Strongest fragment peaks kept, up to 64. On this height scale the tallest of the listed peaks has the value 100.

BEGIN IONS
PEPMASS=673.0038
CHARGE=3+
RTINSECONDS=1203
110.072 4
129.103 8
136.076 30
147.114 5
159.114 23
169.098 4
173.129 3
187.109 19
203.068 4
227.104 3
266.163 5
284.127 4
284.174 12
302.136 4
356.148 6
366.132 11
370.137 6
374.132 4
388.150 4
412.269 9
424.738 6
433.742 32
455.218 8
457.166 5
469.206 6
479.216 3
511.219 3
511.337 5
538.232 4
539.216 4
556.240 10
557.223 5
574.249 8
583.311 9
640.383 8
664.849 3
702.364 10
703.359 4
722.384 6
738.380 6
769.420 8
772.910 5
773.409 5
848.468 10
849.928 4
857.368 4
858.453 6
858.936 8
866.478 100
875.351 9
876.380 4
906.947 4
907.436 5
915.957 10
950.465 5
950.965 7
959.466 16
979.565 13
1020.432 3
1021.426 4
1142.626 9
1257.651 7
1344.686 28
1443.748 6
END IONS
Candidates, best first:
1) VSDGNTVSDYLPEEVKHK: 0.99
Modified residues: none; Molecular formula: C87H137N23O32; Precursor error: +4.7 ppm; Explained intensity: 86%; Cleavages seen: 16 of 17; From protein: Elongation factor G (DEACI_2069, A0A8S0VWZ4); Location: 42-59; Precursor neutral mass: 2015.990 Da
Ions assigned: 110.07 is imm. H; 129.10 is y1-H2O; 136.08 is imm. Y; 147.11 is y1; 159.11 is a2; 169.10 is b2-H2O; 187.11 is b2; 203.07 is int. SD; 227.10 is int. PE; 266.16 is y2-H2O; 284.13 is b3-H2O; 284.17 is y2; 302.14 is b3; 356.15 is int. PEE; 366.13 is int. SDY; 374.13 is int. SDGN; 388.15 is int. DGNT; 412.27 is y3; 424.74 is y7-H2O++; 433.74 is y7++; 455.22 is int. PEEV; 479.22 is int. SDYL; 511.34 is y4; 556.24 is b6-H2O; 557.22 is b6-NH3; 574.25 is b6; 583.31 is int. PEEVK; 640.38 is y5; 722.38 is y12++; 769.42 is y6; 772.91 is y13++; 773.41 is y13++ isotope; 848.47 is y7-H2O; 849.93 is y15-NH3++; 857.37 is b9-H2O; 866.48 is y7; 906.95 is y16-H2O++; 907.44 is y16-NH3++; 915.96 is y16++; 950.47 is y17-H2O++; 950.97 is y17-NH3++; 959.47 is y17++; 979.57 is y8; 1020.43 is b10-H2O; 1021.43 is b10-NH3; 1142.63 is y9; 1257.65 is y10; 1344.69 is y11; 1443.75 is y12

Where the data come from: The sample is from Acididesulfobacillus acetoxydans. Sample conditions: strain: DSM 29876; material: cells; medium: anoxic basal medium with glycerol and yeast extract; time: mid-exponential phase; treatment: sulfate as electron acceptor (20 mM sulfate). The proteins had been digested by trypsin. Peptides were fragmented with HCD and the spectra were recorded on Orbitrap Exploris 480.